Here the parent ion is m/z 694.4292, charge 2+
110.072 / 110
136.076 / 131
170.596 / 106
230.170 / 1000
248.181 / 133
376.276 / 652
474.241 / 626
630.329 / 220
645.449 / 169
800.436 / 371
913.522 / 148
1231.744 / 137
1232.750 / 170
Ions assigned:
- y1, 376.276
- y4, 645.449
- b2, 474.241
- b4, 630.329
- b6, 800.436
- b7, 913.522
- cleaved tag, 230.170
Peptide: (tmt)-EDVGLGLVK(tmt) - 99%
Calculated mass: 1386.8488 Da
Mass error: -3.6 ppm
Backbone bonds with an ion: 6 of 8
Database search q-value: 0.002
Source protein: Staphylococcal nuclease domain-containing protein 1 (snd1, Q7ZT42)
Position in protein: 852-860
Taxon: Danio rerio
Observed mass: 1386.844 Da
Stretches of unproven order: E1-D2, V3-G4

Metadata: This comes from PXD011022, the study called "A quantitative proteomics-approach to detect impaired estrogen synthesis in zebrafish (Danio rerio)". Sample species: Danio rerio. Sample details: material: liver; time: 21 days exposure. Cleaved with trypsin. The mass spectrometer was Q Exactive.